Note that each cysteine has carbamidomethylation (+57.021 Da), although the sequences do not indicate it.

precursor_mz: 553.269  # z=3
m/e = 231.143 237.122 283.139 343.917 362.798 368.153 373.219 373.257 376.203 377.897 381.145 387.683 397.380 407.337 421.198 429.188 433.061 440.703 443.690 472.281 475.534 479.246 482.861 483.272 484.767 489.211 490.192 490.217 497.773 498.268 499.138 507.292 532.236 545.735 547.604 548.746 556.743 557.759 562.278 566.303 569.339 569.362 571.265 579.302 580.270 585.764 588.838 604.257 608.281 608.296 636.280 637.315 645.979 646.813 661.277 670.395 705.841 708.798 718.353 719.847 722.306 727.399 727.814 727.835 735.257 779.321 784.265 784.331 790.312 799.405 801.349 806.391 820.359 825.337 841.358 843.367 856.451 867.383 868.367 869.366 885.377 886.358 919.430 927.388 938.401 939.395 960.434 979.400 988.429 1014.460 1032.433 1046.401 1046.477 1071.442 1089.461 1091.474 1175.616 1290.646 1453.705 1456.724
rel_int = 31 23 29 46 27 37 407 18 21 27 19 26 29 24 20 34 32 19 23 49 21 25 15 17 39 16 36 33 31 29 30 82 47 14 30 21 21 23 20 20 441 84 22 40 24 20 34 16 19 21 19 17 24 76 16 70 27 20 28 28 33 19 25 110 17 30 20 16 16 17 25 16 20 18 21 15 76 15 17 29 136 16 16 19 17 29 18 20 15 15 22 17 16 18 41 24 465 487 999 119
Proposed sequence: GFYDYRGETPVPTR
Probability: 0.99
Alternative assignments: none in contention
PTMs: none | Formula: C75H108N20O23 | Theoretical neutral mass: 1656.7896 Da | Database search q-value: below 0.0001 | Source protein: 3-hydroxybutyryl-CoA dehydrogenase (CCNA_00752, A0A0H3C7Q1) | Location: 279-292 | Organism: Caulobacter vibrioides
Ions assigned:
373.219 → y3
497.773 → y9-H2O++
498.268 → y9-NH3++
569.339 → y5
579.302 → y10-H2O++
637.315 → y11-NH3++
670.395 → y6
718.353 → y12-H2O++
841.358 → b7-H2O
856.451 → y8
1071.442 → b9-H2O
1089.461 → b9
1175.616 → y10
1290.646 → y11
1453.705 → y12

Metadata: The biological material was derived from Caulobacter vibrioides NA1000. Enzymatic digestion was performed using trypsin. Instrument = timsTOF Pro.